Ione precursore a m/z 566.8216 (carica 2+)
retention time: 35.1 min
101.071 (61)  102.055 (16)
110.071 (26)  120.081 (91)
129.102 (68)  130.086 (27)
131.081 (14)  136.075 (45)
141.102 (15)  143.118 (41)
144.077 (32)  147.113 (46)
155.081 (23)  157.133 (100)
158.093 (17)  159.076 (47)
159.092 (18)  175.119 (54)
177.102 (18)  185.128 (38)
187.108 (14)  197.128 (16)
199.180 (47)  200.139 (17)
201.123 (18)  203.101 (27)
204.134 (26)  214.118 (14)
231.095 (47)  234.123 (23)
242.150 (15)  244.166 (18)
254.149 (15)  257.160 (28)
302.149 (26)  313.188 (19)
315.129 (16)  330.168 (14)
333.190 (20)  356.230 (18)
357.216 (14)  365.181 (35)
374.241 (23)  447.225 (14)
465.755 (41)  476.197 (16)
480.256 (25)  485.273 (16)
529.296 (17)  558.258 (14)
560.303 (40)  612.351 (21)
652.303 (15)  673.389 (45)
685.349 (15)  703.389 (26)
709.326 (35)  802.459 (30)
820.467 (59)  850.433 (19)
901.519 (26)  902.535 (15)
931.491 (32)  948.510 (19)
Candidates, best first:
1) ALQFLE(cam)QVK 90%
Molecular formula: C52H85N13O15
Error: -0.1 ppm
Backbone bonds with an ion: 6 of 8
Order not fixed by the main ion series: A1-L2, Q7-V8
Identified fragments:
101.071 (61) [imm Q]  102.055 (16) [?]
110.071 (26) [?]  120.081 (91) [imm F]
129.102 (68) [y1-H2O]  130.086 (27) [y1-NH3]
131.081 (14) [?]  136.075 (45) [?]
141.102 (15) [?]  143.118 (41) [?]
144.077 (32) [?]  147.113 (46) [y1]
155.081 (23) [?]  157.133 (100) [a2]
158.093 (17) [?]  159.076 (47) [?]
159.092 (18) [?]  175.119 (54) [?]
177.102 (18) [?]  185.128 (38) [b2]
187.108 (14) [?]  197.128 (16) [?]
199.180 (47) [?]  200.139 (17) [?]
201.123 (18) [?]  203.101 (27) [?]
204.134 (26) [?]  214.118 (14) [?]
231.095 (47) [?]  234.123 (23) [?]
242.150 (15) [?]  244.166 (18) [?]
254.149 (15) [?]  257.160 (28) [?]
302.149 (26) [?]  313.188 (19) [b3]
315.129 (16) [?]  330.168 (14) [?]
333.190 (20) [?]  356.230 (18) [y3-H2O]
357.216 (14) [y3-NH3]  365.181 (35) [?]
374.241 (23) [y3]  447.225 (14) [int(FLE(cam))]
465.755 (41) [y7-H2O++]  476.197 (16) [?]
480.256 (25) [?]  485.273 (16) [?]
529.296 (17) [?]  558.258 (14) [?]
560.303 (40) [y4]  612.351 (21) [?]
652.303 (15) [?]  673.389 (45) [y5]
685.349 (15) [?]  703.389 (26) [?]
709.326 (35) [?]  802.459 (30) [y6-H2O]
820.467 (59) [y6]  850.433 (19) [?]
901.519 (26) [?]  902.535 (15) [?]
931.491 (32) [y7-NH3]  948.510 (19) [y7]

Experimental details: The sample was taken from Equus caballus. Embryo samples concentrated on 10K Amicon filters, short SDS-PAGE, in-gel reduction, alkylation, LysC and trypsin digestion; nano-LC on a 50 cm C18 EasySpray column coupled to a Q Exactive HF-X, data-dependent acquisition, MaxQuant analysis. Experimental condition: material: embryo (conceptus). The peptides result from digestion with trypsin. Fragmentation: HCD.